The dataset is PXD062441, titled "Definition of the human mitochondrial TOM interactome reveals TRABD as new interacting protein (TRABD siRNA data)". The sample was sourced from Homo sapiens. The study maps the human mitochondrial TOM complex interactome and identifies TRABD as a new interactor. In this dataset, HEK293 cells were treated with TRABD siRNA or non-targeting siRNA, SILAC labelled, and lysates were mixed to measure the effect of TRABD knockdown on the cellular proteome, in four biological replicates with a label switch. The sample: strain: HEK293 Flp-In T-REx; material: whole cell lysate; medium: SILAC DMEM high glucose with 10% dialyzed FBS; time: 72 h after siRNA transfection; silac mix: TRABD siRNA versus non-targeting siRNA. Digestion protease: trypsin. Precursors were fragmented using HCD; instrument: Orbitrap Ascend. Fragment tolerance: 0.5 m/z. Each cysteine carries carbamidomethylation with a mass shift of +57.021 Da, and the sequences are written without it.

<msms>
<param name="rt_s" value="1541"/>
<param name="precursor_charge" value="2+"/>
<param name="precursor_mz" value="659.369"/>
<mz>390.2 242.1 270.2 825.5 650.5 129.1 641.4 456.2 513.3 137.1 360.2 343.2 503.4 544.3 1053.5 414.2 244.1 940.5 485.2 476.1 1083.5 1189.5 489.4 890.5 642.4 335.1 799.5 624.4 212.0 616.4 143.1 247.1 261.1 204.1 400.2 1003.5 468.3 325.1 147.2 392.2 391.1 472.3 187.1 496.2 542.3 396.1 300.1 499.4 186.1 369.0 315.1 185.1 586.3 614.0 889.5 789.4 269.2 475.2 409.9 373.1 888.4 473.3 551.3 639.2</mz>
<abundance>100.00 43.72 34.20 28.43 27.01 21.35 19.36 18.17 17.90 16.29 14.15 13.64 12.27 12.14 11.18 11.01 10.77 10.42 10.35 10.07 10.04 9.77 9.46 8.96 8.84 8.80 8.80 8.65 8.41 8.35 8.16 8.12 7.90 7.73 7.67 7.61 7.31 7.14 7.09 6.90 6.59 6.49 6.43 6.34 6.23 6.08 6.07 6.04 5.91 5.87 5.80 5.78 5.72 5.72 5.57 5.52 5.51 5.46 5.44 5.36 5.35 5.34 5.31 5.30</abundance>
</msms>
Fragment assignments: 242.1 is y2; 400.2 is y4; 499.4 is y5; 586.3 is y6; 825.5 is y9; 940.5 is y10; 1053.5 is y11; 1189.5 is y12; 137.1 is y1-H2O; 247.1 is b2-H2O; 360.2 is b3-H2O; 475.2 is b4-H2O; 476.1 is b4-NH3; 890.5 is a9; 650.5 is prec-H2O²⁺
Proposed sequence: QK(+8.01)LDPAASVTGSK(+8.01) - confident, 98%
Modified residues: a heavy SILAC label on K2 and a heavy SILAC label on K13 | Theoretical neutral mass: 1316.7271 Da | Share of listed intensity explained: 29% | Bond coverage: 8 of 12 | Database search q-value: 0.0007 | Residues whose order the peaks leave open: P5-A7, T10-G11, S12-K13